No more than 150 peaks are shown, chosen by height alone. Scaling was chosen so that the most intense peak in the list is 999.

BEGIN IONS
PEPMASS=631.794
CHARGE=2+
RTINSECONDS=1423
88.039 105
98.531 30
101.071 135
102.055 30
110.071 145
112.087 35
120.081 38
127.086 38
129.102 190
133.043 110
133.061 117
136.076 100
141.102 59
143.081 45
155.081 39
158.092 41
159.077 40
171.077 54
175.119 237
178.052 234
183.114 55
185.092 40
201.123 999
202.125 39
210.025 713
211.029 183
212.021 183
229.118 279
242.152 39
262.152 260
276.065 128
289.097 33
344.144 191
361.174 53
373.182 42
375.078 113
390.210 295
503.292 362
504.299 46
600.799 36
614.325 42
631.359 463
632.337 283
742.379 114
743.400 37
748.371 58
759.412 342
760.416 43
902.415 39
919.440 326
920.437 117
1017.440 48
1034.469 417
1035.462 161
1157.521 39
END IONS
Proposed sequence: DLDC(+57.02)QQLQSR
Confidence: secure
Mods: carbamidomethylation on C4
Formula: C49H83N17O20S
Cleavages seen: 7 of 9
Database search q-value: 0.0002
Protein match: Early endosome antigen 1 (EEA1, Q15075)
Organism: Homo sapiens
Observed mass: 1261.573 Da
Fragment assignments: 88.04 = a1, 101.07 = immonium Q, 112.09 = immonium R-NH3, 133.04 = immonium C(cam), 158.09 = y1-NH3, 175.12 = y1, 201.12 = a2, 202.13 = a2 isotope, 229.12 = b2, 242.15 = internal QL, 262.15 = y2, 276.07 = internal DC(+57.02), 289.10 = internal C(+57.02)Q, 344.14 = b3, 373.18 = y3-NH3, 390.21 = y3, 503.29 = y4, 504.30 = y4 isotope, 614.33 = y5-NH3, 742.38 = y6-NH3, 759.41 = y6, 760.42 = y6 isotope, 902.42 = y7-NH3, 919.44 = y7, 920.44 = y7 isotope, 1017.44 = y8-NH3, 1034.47 = y8

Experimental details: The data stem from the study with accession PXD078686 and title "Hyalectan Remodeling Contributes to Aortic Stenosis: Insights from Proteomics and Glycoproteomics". Source organism: Homo sapiens. Recorded for this sample: material: aortic valve leaflet; extract: 4 M guanidine hydrochloride extract (core matrisome), deglycosylated. Digestion enzyme: trypsin. How were the spectra acquired? On Q Exactive HF, using HCD.